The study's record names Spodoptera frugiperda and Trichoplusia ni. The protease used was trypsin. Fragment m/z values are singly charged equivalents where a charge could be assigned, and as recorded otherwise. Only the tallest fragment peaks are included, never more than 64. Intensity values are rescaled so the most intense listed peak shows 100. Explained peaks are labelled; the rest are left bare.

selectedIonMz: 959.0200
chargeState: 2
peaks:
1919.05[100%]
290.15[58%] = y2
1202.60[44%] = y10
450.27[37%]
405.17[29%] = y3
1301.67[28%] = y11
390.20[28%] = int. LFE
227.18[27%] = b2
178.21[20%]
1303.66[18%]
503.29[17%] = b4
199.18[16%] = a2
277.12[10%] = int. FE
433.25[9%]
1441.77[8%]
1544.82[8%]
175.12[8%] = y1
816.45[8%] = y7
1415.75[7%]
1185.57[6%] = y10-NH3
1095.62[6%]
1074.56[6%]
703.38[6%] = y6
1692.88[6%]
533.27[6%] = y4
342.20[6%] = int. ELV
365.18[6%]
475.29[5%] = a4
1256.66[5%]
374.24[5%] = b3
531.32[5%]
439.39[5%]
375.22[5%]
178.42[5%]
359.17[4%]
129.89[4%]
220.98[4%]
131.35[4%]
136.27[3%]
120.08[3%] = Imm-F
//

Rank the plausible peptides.
1. ILFELVEQELGIKN[Deamidated]DR | 0.99

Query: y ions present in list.
y1, y2, y3, y4, y6, y7, y10 and y11.

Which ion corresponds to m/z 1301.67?
m/z 1301.67 represents y11, namely the last 11 residues (VEQELGIKNDR), charge 1+.

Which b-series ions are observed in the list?
b2, b3 and b4.